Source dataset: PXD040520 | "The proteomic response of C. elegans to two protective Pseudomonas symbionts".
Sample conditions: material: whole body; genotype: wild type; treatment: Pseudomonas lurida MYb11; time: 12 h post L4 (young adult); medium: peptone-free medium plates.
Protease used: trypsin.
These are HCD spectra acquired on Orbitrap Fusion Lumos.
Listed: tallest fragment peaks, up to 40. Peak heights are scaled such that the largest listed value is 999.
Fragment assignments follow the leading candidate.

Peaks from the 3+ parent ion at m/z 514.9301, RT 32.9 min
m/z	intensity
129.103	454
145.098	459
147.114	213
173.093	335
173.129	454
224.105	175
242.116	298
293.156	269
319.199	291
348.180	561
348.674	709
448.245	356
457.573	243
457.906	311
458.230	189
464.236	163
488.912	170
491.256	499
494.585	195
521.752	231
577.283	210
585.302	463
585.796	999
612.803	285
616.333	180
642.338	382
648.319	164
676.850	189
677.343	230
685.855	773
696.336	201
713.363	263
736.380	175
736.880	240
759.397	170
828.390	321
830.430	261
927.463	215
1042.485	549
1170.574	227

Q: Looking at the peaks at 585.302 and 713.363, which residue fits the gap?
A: Here the gap is 128.061, a match for glutamine (Q) with its residue mass of 128.059.

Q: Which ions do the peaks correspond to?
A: y1 +K 147.114; y3 +AT 319.199; y4 +E 448.245; y5 +H 585.302; y5 2+ 293.156; y6 +Q 713.363; y7 +D 828.390; y8 +V 927.463; y8 2+ 464.236; y9 +D 1042.485; y9 2+ 521.752; y10 +K 1170.574; y10 2+ 585.796; y11 2+ +I 642.338; y12 2+ +S 685.855; y12 3+ 457.573; y13 2+ +T 736.380; y13 3+ 491.256; b2 +AT 173.093; b6 616.333; b8 +VD 830.430; b11 2+ +QHE 612.803; b12 2+ +A 648.319; y1-H2O 129.103; y6-NH3 696.336; y6-H2O 2+ 348.180; y6-NH3 2+ 348.674; y10-NH3 2+ 577.283; y12-H2O 2+ 676.850; y12-NH3 2+ 677.343; b3-H2O 242.116; a2 145.098; int. KDVD 458.230; y12 3+ 13C 457.906; y13 2+ 13C 736.880

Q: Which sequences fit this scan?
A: ATSIKDVDQHEATK
Estimated probability: 0.99
Also possible: -